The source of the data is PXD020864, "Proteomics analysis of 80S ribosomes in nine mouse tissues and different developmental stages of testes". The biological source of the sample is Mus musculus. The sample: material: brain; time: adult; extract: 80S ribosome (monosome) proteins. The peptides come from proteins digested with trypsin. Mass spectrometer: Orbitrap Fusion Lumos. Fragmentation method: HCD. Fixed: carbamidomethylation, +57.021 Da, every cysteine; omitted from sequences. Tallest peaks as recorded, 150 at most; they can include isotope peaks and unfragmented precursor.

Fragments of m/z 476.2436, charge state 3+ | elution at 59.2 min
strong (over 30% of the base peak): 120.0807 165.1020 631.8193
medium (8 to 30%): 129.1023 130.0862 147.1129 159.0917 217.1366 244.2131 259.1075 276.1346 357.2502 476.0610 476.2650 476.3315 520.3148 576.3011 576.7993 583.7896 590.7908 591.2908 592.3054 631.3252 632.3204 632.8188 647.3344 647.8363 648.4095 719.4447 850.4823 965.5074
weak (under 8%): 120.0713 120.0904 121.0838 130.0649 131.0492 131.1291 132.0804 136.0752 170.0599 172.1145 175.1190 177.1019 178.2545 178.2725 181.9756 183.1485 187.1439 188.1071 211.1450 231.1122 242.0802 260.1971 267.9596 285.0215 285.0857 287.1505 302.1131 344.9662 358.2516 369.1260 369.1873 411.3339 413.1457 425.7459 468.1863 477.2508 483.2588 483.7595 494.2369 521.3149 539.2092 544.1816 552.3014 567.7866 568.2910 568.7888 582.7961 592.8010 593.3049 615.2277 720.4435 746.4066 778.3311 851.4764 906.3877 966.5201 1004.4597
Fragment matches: 147.11 = y1, 260.20 = y2, 357.25 = y3, 520.31 = y4, 648.41 = y5, 719.44 = y6, 850.48 = y7, 425.75 = y7++, 965.51 = y8, 483.26 = y8++, 576.30 = y9++, 276.13 = b2, 129.10 = y1-H2O, 130.09 = y1-NH3, 567.79 = y9-NH3++, 631.33 = y10-H2O++, 631.82 = y10-NH3++, 259.11 = b2-NH3, 183.15 = internal-PI-CO, 211.15 = internal-PI, 302.11 = internal-WD, 120.08 = F immonium, 136.08 = Y immonium, 159.09 = W immonium, 121.08 = F immonium 13C, 358.25 = y3 13C, 483.76 = y8++ 13C, 521.31 = y4 13C, 568.29 = y9-NH3++ 13C, 568.79 = y9-NH3++ 13C2, 576.80 = y9++ 13C, 632.32 = y10-NH3++ 13C, 632.82 = y10-NH3++ 13C2, 720.44 = y6 13C
Peptide candidates:
#1 FQWDMAKYPIK, 99%
PTMs: none; Formula: C69H99N15O16S; Calculated monoisotopic mass: 1425.7115 Da; Backbone bonds with an ion: 9 of 10; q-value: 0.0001; From protein: V-type proton ATPase subunit C 1 (Atp6v1c1, Q9Z1G3); Residues: 105-115; Species: Mus musculus; Observed mass: 1425.709 Da; Residues whose order the peaks leave open: F1-Q2